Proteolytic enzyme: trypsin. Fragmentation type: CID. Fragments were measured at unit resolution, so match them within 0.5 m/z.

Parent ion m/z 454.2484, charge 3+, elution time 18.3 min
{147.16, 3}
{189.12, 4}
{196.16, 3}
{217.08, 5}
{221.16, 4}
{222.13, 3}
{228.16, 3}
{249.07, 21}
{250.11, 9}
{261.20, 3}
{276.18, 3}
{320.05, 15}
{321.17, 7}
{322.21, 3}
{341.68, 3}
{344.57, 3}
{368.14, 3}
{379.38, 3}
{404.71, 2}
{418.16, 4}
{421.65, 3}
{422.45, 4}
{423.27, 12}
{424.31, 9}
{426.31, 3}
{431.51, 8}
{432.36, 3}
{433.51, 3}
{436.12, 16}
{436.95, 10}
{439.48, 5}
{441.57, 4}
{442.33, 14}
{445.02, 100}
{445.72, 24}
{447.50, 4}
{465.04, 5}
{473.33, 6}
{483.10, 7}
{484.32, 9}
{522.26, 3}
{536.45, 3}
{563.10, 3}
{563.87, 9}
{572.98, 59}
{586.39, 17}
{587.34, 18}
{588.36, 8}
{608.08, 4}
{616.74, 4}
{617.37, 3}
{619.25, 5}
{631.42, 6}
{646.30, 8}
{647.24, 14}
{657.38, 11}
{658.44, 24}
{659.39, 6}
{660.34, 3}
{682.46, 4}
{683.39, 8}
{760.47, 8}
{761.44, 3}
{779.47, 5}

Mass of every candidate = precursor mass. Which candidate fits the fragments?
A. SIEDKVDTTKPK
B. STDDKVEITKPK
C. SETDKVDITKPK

Choose C, SETDKVDITKPK. Matched fragment ions of the b and y series: 5 for A, 7 for B and 11 for C.

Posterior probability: 0.95
Peak identities:
- 147.16: y1
- 473.33: y4
- 586.39: y5
- 572.98: y10^2+
- 217.08: b2
- 445.02: b8^2+
- 563.87: y10-H2O^2+
- 189.12: a2